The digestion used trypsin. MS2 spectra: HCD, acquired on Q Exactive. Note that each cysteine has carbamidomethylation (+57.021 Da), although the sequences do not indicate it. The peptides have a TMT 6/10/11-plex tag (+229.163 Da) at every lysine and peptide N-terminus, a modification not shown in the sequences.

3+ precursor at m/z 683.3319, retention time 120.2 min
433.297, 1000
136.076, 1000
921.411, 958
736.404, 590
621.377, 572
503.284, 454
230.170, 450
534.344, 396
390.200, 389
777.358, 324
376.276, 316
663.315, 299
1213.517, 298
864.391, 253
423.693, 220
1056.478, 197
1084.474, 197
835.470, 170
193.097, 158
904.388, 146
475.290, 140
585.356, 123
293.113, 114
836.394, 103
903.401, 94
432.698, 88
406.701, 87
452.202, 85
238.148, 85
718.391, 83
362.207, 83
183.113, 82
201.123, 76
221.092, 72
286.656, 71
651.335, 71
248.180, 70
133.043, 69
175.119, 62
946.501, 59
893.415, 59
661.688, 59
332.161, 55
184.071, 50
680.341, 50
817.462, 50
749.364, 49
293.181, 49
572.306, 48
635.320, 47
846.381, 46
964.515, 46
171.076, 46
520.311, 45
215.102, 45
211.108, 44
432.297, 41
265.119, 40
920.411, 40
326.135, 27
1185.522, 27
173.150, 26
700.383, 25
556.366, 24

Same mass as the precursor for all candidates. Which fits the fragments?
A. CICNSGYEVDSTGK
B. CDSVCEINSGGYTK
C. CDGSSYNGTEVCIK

Answer: A

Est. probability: 0.99
Annotated peaks:
433.30 y2
136.08 immonium Y
921.41 b6
736.40 y5
621.38 y4
503.28 b2
230.17 cleaved tag
534.34 y3
390.20 b1
777.36 b4
376.28 y1
663.32 b3
1213.52 b8
864.39 b5
1056.48 a7
1084.47 b7
835.47 y6
193.10 int. GY-CO
904.39 b6-NH3
475.29 a2
293.11 int. YE
836.39 a5
903.40 b6-H2O
718.39 y5-H2O
362.21 a1
221.09 int. GY
133.04 immonium C(cam)
946.50 y7-H2O
893.42 a6
817.46 y6-H2O
749.36 a4
635.32 a3
846.38 b5-H2O
964.52 y7
215.10 int. VD
265.12 int. YE-CO
1185.52 a8